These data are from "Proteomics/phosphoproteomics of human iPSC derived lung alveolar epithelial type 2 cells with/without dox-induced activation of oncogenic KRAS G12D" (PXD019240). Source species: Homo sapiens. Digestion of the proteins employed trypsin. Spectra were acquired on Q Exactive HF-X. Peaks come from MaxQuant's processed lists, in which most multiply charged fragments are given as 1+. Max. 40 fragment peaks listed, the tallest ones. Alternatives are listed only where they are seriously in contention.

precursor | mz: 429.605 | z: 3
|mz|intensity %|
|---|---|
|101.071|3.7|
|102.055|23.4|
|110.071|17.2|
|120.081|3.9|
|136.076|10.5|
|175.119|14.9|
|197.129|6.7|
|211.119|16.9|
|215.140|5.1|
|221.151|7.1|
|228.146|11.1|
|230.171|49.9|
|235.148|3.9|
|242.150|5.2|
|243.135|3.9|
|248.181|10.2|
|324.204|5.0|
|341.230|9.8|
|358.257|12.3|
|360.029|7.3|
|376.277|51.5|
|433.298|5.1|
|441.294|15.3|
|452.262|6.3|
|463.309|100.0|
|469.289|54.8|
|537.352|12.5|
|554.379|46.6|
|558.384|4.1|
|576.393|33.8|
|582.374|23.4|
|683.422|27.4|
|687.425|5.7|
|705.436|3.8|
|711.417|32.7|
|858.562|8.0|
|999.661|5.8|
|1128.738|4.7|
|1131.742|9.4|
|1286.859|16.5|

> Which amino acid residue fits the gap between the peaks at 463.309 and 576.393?
The spacing of 113.084 matches leucine or isoleucine (L/I), whose residue mass is 113.084.

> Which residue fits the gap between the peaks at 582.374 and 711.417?
gap=129.043; residue=glutamate (E); residue mass=129.043

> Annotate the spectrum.
y1 (376.277), y2 (463.309), y3 (576.393), y4 (705.436), b2 (228.146), b3 (341.230), b4 (469.289), b4(2+) (235.148), b5 (582.374), b6 (711.417), y3-H2O (558.384), y4-H2O (687.425), b2-NH3 (211.119), b3-NH3 (324.204), b4-NH3 (452.262), a4 (441.294), a5 (554.379), a6 (683.422), int LE-CO (215.140), int LQ (242.150), int LE (243.135), Q immonium (101.071), E immonium (102.055), whole tag (230.171)

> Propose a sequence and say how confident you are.
ARLQLELSK[+229.1629], high, 99%

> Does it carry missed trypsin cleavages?
The count is 1, after R2.

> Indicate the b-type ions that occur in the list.
b2, b3, b4, b5 and b6.

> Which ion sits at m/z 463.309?
Assignment for m/z 463.309: y2, i.e. the last 2 residues (SK), charge 1+.

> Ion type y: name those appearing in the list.
y1, y2, y3 and y4.